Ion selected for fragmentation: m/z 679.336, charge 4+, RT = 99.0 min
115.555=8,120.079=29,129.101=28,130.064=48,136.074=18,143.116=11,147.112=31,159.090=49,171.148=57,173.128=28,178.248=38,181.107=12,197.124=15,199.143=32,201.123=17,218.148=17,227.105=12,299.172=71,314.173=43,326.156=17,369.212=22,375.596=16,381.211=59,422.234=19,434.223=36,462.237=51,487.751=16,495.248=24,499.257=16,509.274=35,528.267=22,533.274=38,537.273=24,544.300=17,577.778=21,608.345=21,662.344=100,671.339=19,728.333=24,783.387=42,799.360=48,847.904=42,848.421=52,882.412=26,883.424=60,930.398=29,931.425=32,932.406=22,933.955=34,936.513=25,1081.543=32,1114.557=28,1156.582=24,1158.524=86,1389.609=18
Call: KVEASFWTAEEIELAKDTEDFQK
Probability: 90%
Other contenders: n/a
PTMs: none; Calculated mass: 2713.3123 Da; Share of listed intensity explained: 29%; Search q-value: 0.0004; Order not fixed by the main ion series: K1-F6, E11-E19, F21-Q22
Peak annotations: b6 (662.344) | y15^2+ (883.424) | b7 (848.421) | imm(W) (159.090) | y14^2+ (847.904) | y13^2+ (783.387) | y16^2+ (933.955) | y1 (147.112) | imm(F) (120.079) | y1-H2O (129.101) | y4 (537.273) | y3 (422.234)

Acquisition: Sample details: organism: Saccharomyces cerevisiae. Cleavage enzyme: trypsin. Fragmentation | HCD.